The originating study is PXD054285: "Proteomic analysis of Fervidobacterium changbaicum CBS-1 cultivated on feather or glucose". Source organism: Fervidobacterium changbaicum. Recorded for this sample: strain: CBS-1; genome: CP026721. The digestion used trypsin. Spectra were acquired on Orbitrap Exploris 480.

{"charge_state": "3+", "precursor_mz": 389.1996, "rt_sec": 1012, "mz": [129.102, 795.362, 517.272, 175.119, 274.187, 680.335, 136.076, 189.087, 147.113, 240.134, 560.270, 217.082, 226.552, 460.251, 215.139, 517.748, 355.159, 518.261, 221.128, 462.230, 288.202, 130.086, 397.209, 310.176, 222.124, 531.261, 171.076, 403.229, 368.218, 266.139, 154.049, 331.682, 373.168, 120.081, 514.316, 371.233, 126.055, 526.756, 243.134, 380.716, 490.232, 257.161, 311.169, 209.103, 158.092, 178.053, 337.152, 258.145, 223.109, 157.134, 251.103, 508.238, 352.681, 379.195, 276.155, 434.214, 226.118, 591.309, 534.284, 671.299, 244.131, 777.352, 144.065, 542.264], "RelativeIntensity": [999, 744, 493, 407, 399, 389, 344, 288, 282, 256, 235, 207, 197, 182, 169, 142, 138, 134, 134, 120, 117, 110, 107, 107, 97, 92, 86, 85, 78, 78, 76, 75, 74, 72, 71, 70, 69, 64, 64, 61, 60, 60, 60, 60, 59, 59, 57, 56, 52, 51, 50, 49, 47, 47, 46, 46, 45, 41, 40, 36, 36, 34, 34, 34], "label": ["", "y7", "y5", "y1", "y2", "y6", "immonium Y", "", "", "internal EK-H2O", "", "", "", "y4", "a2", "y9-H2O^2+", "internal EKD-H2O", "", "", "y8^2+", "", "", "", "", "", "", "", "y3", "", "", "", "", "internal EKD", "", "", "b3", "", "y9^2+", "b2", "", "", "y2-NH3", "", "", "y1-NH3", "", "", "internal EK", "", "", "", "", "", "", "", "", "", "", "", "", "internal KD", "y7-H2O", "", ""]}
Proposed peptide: IEKDYGGEVR
P(correct): 99%
Lower-ranked matches: none
Elemental formula: C50H80N14O18
Monoisotopic mass: 1164.5775 Da
Share of listed intensity explained: 48%
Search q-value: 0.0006
From protein: Maltose ABC transporter substrate-binding protein (CBS1_02385, A0ABX5QQG3)
Location: 155-164
Organism: Fervidobacterium changbaicum
Order taken from the database: none